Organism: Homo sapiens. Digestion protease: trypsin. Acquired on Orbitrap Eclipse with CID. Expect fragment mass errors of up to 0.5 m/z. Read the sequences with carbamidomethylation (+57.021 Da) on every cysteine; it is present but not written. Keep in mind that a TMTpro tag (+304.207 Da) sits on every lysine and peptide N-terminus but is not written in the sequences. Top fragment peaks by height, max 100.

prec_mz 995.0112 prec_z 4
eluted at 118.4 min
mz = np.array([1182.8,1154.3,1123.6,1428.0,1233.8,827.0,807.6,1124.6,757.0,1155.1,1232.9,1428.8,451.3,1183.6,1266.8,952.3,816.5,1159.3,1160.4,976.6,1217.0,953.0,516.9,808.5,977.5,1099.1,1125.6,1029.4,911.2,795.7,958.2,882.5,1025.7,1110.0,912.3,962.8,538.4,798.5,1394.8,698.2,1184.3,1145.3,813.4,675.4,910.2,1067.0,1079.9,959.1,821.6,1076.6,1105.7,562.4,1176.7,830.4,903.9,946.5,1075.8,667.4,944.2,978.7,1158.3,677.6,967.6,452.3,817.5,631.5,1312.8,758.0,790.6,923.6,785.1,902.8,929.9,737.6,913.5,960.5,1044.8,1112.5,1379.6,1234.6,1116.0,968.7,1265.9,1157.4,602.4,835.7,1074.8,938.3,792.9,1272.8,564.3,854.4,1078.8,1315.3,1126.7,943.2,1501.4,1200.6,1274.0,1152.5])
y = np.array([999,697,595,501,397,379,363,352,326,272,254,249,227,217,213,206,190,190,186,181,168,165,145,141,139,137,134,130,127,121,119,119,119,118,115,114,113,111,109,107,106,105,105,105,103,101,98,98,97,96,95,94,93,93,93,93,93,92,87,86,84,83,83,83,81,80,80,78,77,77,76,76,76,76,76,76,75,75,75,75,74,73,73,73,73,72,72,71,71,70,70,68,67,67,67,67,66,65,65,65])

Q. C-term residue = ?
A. The residue is lysine (K).

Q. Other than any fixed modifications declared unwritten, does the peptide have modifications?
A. No modifications to list.

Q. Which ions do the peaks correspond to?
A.
y1 +K: 451.3
y2 +S: 538.4
y3 +E: 667.4
y4 +Y: 830.4
y6 +AQ: 1029.4
y7 +Q: 1157.4
y18++: 1154.3
y19++ +G: 1182.8
y23++: 1428.0
b3 +SPL: 602.4
b5 +TI: 816.5
b6 +C: 976.6
b7 +F: 1123.6
b10++ +PEY: 757.0
b11++ +T: 807.6
b21++: 1272.8
y4-NH3: 813.4
b5-H2O: 798.5
y17++ or b7-H2O: 1105.7
y1 13C: 452.3
b5 13C: 817.5
b6 13C: 977.5
b7 13C: 1124.6

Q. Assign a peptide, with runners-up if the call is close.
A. SPLTICFPEYTGPSAFTEAVAYIQAQYESK, probability 99%

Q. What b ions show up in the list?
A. b3, b5, b6, b7, b10, b11 and b21.

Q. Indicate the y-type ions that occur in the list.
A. y1, y2, y3, y4, y6, y7, y18, y19 and y23.

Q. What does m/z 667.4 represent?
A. mz=667.4; ion=y3; description=the last 3 residues (ESK), charge 1+

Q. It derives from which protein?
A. Isoform Alpha-2 of Guanine nucleotide-binding protein G(o) subunit alpha (GNAO1, P09471-2), residues 282 to 311.